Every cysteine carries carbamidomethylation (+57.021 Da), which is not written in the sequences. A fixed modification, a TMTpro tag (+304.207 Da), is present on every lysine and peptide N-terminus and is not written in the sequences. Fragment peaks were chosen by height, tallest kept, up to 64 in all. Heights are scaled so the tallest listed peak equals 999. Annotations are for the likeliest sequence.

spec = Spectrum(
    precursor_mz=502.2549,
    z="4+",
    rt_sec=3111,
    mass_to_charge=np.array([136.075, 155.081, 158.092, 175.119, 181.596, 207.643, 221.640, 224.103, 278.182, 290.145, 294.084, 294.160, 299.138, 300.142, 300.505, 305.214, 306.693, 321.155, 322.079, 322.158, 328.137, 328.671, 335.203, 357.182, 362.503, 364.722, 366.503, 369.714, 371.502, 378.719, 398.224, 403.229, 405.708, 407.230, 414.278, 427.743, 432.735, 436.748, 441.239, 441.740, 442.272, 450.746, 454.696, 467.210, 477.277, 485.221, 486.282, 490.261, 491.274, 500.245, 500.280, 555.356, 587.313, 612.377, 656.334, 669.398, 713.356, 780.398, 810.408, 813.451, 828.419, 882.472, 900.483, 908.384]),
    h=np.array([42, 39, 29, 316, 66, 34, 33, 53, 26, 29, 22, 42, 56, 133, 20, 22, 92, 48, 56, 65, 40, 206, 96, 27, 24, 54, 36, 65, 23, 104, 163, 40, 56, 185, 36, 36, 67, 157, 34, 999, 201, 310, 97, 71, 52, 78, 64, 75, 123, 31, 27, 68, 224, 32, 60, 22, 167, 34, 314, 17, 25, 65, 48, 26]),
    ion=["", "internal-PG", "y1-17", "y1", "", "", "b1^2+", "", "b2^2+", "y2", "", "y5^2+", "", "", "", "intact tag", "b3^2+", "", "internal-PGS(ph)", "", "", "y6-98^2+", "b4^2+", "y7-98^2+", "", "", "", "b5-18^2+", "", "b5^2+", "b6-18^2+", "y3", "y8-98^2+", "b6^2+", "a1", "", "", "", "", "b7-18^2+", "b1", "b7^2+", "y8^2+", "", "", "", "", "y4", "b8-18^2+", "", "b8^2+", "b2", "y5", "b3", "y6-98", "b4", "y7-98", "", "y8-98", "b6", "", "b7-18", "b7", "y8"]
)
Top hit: HLGGSGSVVPGS(ph)PSLDR (prob. 0.99)
Modifications: phosphorylation on S12 | Chemical formula: C76[13C]7H138N23[15N]2O30P | Calculated mass: 2004.9955 Da | Share of listed intensity explained: 77% | Bonds covered: 14 of 16 | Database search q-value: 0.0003

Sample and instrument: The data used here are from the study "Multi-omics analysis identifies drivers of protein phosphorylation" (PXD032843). The sample under study is from Mus musculus. Recorded for this sample: strain: Collaborative Cross strains (mixed in multiplex); material: heart; treatment: fasted 6 hours; extract: Fe-NTA phosphopeptide enrichment; multiplexed samples: male and female mice of 58 Collaborative Cross strains plus pooled reference. Digestion enzyme: trypsin. The peptide ions were fragmented by HCD.